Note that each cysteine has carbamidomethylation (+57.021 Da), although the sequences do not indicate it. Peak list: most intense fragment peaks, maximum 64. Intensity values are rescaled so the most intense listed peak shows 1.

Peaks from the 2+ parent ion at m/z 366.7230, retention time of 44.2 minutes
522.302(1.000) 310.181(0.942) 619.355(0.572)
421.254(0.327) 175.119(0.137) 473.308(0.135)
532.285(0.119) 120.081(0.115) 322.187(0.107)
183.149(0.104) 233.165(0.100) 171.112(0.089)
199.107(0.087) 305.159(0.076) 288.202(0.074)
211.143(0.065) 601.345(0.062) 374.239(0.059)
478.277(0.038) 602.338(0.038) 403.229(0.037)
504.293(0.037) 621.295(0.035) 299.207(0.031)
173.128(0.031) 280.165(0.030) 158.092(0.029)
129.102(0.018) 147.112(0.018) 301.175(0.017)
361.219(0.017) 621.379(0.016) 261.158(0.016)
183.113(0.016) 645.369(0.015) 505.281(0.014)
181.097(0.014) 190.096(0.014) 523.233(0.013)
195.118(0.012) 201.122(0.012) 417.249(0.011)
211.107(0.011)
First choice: LPTVFR
Estimated probability: 0.99
Theoretical neutral mass: 731.4330 Da | Intensity explained: 82% | Backbone bonds with an ion: 5 of 5 | Observed mass: 731.431 Da
Explained peaks: 120.08 immonium F; 158.09 y1-NH3; 171.11 internal PT-CO; 173.13 internal TV-CO; 175.12 y1; 181.10 internal PT-H2O; 183.11 internal TV-H2O; 183.15 a2; 199.11 internal PT; 201.12 internal TV; 211.14 b2; 301.18 y5-H2O^2; 305.16 y2-NH3; 310.18 y5^2; 322.19 y2; 421.25 y3; 504.29 y4-H2O; 505.28 y4-NH3; 522.30 y4; 601.35 y5-H2O; 619.36 y5

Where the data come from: The sample originates from Homo sapiens. The protease used was trypsin. The fragments were produced by HCD.